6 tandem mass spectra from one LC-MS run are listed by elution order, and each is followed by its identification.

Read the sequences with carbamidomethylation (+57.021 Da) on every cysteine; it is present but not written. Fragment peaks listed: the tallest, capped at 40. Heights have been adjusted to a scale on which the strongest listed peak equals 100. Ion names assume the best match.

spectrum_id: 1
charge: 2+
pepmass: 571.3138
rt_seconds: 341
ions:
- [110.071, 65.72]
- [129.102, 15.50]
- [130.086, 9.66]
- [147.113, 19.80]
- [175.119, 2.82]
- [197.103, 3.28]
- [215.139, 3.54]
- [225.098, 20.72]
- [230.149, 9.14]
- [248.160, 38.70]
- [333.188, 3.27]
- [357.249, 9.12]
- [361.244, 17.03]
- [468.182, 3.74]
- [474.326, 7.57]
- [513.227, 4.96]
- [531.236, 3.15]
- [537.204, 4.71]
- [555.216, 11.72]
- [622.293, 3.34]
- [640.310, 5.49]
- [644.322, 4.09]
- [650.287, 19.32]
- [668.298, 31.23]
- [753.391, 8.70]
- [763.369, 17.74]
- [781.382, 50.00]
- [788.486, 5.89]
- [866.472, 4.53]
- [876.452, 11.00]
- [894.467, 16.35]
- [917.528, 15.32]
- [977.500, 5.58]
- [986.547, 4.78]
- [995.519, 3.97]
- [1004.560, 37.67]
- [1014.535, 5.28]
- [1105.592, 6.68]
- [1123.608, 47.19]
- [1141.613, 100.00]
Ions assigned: {"precursor": 1141.613, "imm H": 110.071, "b7": 781.382, "y2": 248.160, "y9": 1004.560, "b6": 668.298, "b2": 225.098, "y1": 147.113, "b6-H2O": 650.287, "b7-H2O": 763.369, "y3": 361.244, "b8": 894.467, "y1-H2O": 129.102, "y8": 917.528, "b5": 555.216, "b8-H2O": 876.452, "y1-NH3": 130.086, "y2-H2O": 230.149, "a7": 753.391, "y4": 474.326, "y7": 788.486, "b9-H2O": 977.500, "y9-H2O": 986.547, "b5-H2O": 537.204, "a8": 866.472, "b9": 995.519, "b4": 468.182, "LT internal": 215.139, "a2": 197.103}
Likeliest peptide: HSENSLLLTK
Certainty: high

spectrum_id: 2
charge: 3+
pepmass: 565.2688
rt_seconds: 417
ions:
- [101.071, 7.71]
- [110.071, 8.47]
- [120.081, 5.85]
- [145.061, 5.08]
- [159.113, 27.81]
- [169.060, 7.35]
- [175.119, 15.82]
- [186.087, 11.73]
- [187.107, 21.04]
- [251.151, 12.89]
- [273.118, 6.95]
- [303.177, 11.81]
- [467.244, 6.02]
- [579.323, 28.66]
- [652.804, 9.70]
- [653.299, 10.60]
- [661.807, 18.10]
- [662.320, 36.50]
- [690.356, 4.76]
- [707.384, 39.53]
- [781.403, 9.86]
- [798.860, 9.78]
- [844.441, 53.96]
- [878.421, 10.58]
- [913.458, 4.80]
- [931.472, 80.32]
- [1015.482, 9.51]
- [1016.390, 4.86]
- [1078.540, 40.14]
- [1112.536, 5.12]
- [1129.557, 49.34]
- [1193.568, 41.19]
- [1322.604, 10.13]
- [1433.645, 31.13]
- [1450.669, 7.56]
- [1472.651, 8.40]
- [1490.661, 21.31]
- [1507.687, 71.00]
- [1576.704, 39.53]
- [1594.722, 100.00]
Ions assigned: {"y13": 1594.722, "y7": 931.472, "y12": 1507.687, "y6": 844.441, "y9": 1193.568, "y8": 1078.540, "y5": 707.384, "y13-H2O": 1576.704, "y11-NH3": 1433.645, "y4": 579.323, "a2": 159.113, "y12-NH3": 1490.661, "b2": 187.107, "y10++": 661.807, "y1": 175.119, "y2": 303.177, "GQ internal": 186.087, "y10-NH3++": 653.299, "y10": 1322.604, "y10-H2O++": 652.804, "imm H": 110.071, "imm Q": 101.071, "y11": 1450.669, "SGQ internal": 273.118, "imm F": 120.081, "SG internal": 145.061, "y7-H2O": 913.458, "y5-NH3": 690.356}
Likeliest peptide: VSGQEDFSHQLYQR
Certainty: high

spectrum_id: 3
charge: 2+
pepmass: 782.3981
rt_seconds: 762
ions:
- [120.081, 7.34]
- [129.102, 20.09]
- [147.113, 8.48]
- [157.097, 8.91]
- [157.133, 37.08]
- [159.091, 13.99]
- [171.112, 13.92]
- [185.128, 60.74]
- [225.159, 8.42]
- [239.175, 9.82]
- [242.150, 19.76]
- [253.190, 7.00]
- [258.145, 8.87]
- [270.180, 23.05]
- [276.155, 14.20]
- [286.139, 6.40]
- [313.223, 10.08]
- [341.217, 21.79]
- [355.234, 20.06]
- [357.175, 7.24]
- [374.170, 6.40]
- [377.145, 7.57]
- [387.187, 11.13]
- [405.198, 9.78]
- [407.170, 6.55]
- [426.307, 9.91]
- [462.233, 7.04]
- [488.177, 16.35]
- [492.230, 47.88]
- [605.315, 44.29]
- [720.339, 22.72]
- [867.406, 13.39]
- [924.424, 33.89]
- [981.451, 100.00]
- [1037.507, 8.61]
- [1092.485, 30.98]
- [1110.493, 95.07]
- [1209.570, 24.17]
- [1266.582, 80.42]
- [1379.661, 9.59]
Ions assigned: {"y9": 981.451, "y10": 1110.493, "y12": 1266.582, "b2": 185.128, "y4": 492.230, "y5": 605.315, "a2": 157.133, "y8": 924.424, "y10-H2O": 1092.485, "y11": 1209.570, "IGV internal": 270.180, "y6": 720.339, "AIGV internal": 341.217, "y1-H2O": 129.102, "b4": 355.234, "AIG internal": 242.150, "y2": 276.155, "IG internal": 171.112, "y7": 867.406, "y3-H2O": 387.187, "y3": 405.198, "y13": 1379.661, "GV internal": 157.097, "y2-H2O": 258.145, "y1": 147.113, "GGFD internal": 377.145, "imm F": 120.081, "GVE internal": 286.139}
Likeliest peptide: LAIGVEGGFDLSEEK
Certainty: high

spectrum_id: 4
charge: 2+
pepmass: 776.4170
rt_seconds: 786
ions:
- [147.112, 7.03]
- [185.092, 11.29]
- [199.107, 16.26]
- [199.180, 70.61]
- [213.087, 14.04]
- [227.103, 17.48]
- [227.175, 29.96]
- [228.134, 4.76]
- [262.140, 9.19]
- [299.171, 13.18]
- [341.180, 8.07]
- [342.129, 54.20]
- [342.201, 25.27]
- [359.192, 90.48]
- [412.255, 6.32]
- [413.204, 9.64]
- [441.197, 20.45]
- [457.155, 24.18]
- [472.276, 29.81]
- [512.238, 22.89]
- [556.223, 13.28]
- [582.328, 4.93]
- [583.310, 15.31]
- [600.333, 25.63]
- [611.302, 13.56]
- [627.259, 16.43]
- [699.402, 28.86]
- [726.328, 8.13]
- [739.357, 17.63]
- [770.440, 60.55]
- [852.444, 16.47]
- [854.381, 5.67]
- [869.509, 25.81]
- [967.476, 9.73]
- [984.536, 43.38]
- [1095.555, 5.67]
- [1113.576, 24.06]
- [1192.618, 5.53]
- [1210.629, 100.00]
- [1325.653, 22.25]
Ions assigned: {"y11": 1210.629, "y3": 359.192, "a2": 199.180, "y7": 770.440, "DPE internal": 342.129, "y9": 984.536, "b2": 227.175, "y4": 472.276, "y6": 699.402, "y8": 869.509, "y5": 600.333, "b3": 342.201, "DPED internal": 457.155, "y10": 1113.576, "PEDVA internal": 512.238, "y12": 1325.653, "PEDV internal": 441.197, "PE internal": 227.103, "PE-CO internal": 199.107, "y5-NH3": 583.310, "DP internal": 213.087, "PEDVAV internal": 611.302, "AVQ internal": 299.171, "DP-CO internal": 185.092, "y2": 262.140, "y3-H2O": 341.180, "y1": 147.112, "AVQL internal": 412.255, "y11-H2O": 1192.618, "y5-H2O": 582.328, "VQ internal": 228.134}
Likeliest peptide: LLDPEDVAVQLPDK
Certainty: high

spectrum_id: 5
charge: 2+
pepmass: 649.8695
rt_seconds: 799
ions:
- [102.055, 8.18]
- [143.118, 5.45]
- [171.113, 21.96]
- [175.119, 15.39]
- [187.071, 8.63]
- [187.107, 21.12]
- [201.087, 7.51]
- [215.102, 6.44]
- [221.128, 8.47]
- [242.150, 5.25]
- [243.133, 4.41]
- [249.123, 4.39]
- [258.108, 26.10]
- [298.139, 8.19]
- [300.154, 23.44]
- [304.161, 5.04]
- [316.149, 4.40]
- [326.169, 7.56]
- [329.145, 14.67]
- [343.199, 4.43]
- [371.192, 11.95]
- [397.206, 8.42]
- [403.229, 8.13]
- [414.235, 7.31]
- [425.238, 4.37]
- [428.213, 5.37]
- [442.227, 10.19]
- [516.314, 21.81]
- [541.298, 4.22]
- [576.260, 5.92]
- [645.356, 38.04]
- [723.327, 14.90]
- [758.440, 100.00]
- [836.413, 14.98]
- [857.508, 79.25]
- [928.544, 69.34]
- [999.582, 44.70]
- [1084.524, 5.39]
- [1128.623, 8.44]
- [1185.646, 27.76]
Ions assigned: {"y6": 758.440, "y7": 857.508, "y8": 928.544, "y9": 999.582, "y5": 645.356, "y11": 1185.646, "GEA internal": 258.108, "b3": 300.154, "b2": 171.113, "y4": 516.314, "y1": 175.119, "GEAA internal": 329.145, "b4": 371.192, "b5": 442.227, "GE internal": 187.071, "y10": 1128.623, "imm E": 102.055, "y3": 403.229, "EA internal": 201.087, "a5": 414.235, "a2": 143.118, "AAV internal": 242.150, "y2": 304.161, "a4": 343.199, "LE internal": 243.133, "b6": 541.298}
Likeliest peptide: LGEAAVLEIVER
Certainty: high

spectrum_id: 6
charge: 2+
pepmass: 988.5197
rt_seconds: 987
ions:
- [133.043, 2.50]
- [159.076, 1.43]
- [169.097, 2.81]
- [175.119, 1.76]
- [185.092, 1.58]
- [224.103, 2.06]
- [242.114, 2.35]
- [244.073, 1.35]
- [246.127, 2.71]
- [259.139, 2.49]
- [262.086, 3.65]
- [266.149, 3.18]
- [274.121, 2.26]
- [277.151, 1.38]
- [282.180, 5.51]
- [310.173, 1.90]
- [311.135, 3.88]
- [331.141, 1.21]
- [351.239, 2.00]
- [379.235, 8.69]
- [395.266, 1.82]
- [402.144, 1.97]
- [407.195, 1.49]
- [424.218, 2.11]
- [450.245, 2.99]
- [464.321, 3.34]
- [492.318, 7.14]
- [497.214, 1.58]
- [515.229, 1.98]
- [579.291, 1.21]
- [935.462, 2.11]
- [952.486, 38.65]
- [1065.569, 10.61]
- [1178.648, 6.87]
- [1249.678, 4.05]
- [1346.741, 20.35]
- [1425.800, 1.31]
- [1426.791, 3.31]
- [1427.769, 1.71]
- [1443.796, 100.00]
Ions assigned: {"y12": 1443.796, "y7": 952.486, "y11": 1346.741, "y8": 1065.569, "LPPA internal": 379.235, "PPALL internal": 492.318, "y9": 1178.648, "PAL internal": 282.180, "y10": 1249.678, "TC internal": 262.086, "PPA internal": 266.149, "y3": 450.245, "PA internal": 169.097, "CL-CO internal": 246.127, "imm C(cam)": 133.043, "b3-H2O": 242.114, "CL internal": 274.121, "y7-NH3": 935.462, "b5-H2O": 515.229, "b4-H2O": 402.144, "PALL internal": 395.266, "y1": 175.119, "b2": 159.076, "TC-H2O internal": 244.073, "y12-H2O": 1425.800, "y4": 579.291}
Likeliest peptide: GTTCLPPALLPYLEQFR
Certainty: high

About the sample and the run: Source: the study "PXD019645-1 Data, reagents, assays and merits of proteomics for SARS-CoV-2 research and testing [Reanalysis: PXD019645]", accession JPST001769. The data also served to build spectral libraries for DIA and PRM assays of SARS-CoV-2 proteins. The digesting enzyme was trypsin. Measured on Orbitrap Fusion Lumos.